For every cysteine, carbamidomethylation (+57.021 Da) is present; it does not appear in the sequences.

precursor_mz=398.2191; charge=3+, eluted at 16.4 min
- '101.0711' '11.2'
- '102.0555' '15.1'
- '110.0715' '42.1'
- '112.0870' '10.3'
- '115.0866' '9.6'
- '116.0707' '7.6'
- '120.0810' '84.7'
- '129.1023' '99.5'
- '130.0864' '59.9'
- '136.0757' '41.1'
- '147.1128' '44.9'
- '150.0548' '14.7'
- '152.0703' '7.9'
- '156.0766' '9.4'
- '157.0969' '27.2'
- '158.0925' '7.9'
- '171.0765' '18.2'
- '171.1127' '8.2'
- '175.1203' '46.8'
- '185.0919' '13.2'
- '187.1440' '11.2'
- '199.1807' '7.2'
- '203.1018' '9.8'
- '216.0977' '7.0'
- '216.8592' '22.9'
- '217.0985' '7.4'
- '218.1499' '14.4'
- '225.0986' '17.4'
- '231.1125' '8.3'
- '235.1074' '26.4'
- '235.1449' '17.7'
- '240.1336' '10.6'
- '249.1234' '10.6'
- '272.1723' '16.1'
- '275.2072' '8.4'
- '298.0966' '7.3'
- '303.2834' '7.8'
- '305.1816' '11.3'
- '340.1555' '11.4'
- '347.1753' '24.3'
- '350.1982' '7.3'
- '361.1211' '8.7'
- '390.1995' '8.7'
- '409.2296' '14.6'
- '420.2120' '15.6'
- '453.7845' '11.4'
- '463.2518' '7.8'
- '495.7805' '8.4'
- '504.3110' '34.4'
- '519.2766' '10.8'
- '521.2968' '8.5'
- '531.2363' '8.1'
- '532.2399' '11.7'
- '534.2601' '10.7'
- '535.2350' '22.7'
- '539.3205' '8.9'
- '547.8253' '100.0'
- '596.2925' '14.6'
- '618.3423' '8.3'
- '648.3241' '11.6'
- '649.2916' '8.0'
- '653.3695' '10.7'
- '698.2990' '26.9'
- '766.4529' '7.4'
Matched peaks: 147.1128 [y1] | 218.1499 [y2] | 653.3695 [y6] | 766.4529 [y7] | 495.7805 [y9²⁺] | 203.1018 [b2] | 129.1023 [y1-H2O] | 130.0864 [y1-NH3] | 185.0919 [b2-H2O] | 101.0711 [imm Q] | 110.0715 [imm H]
Putative peptide: TTSHLHQAVAK (99%)
Molecular formula: C51H85N17O16; Theoretical neutral mass: 1191.6360 Da; Precursor error: -0.5 ppm; Share of listed intensity explained: 26%; Bonds covered: 5 of 10; Protein match: Cytochrome b-c1 complex subunit 2, mitochondrial (UQCRC2, P22695); Taxon: Homo sapiens; Precursor neutral mass: 1191.635 Da

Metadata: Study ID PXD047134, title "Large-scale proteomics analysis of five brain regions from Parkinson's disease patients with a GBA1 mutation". Sampled organism(s): Homo sapiens. Sample details: material: brain tissue; clinical group: idiopathic Parkinson's disease. Digested with trypsin. Acquisition: HCD on Q Exactive HF.